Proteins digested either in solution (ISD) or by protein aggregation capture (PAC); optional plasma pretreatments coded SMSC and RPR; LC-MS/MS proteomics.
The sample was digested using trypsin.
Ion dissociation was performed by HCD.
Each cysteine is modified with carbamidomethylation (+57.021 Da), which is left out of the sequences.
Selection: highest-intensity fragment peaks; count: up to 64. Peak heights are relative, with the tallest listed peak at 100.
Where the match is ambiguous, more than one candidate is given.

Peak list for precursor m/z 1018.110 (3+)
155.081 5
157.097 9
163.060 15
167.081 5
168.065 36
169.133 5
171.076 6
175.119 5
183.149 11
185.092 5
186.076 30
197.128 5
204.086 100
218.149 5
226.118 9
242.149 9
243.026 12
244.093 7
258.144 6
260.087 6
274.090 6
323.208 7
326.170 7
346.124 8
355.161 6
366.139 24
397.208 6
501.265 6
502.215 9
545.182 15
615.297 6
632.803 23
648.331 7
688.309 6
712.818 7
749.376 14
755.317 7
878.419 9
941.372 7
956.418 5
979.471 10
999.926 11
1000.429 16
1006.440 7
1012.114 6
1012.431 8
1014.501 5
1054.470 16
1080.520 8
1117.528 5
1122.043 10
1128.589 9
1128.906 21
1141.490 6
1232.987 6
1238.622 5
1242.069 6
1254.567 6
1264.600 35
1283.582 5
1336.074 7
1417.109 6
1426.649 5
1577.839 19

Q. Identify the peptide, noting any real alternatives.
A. ADDQDPIDALSGDLDSCPSTTETSQNTAK
Posterior probability: 99%
Alternatives: none

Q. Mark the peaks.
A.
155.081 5 ?
157.097 9 ?
163.060 15 ?
167.081 5 ?
168.065 36 ?
169.133 5 ?
171.076 6 ?
175.119 5 ?
183.149 11 ?
185.092 5 ?
186.076 30 ?
197.128 5 ?
204.086 100 ?
218.149 5 y2
226.118 9 ?
242.149 9 ?
243.026 12 ?
244.093 7 ?
258.144 6 int(LSG)
260.087 6 int(SGD)
274.090 6 ?
323.208 7 ?
326.170 7 int(DPI)
346.124 8 ?
355.161 6 ?
366.139 24 ?
397.208 6 int(PIDA)
501.265 6 ?
502.215 9 ?
545.182 15 b5
615.297 6 ?
632.803 23 y12^2+
648.331 7 y6
688.309 6 ?
712.818 7 y13^2+
749.376 14 y7
755.317 7 b7
878.419 9 y8
941.372 7 b9
956.418 5 y18^2+
979.471 10 y9
999.926 11 y19^2+
1000.429 16 y19^2+ isotope
1006.440 7 ?
1012.114 6 parent-18^3+
1012.431 8 parent-17^3+
1014.501 5 ?
1054.470 16 b10
1080.520 8 y10
1117.528 5 ?
1122.043 10 ?
1128.589 9 ?
1128.906 21 ?
1141.490 6 b11
1232.987 6 ?
1238.622 5 ?
1242.069 6 ?
1254.567 6 y24^2+
1264.600 35 y12
1283.582 5 ?
1336.074 7 ?
1417.109 6 ?
1426.649 5 b14
1577.839 19 ?

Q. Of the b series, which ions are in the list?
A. b5, b7, b9, b10, b11 and b14.

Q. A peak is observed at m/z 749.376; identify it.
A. The peak at m/z 749.376 is y7: the last 7 residues (TSQNTAK), charge 1+.

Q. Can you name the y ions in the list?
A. y2, y6, y7, y8, y9, y10, y12, y13, y18, y19 and y24.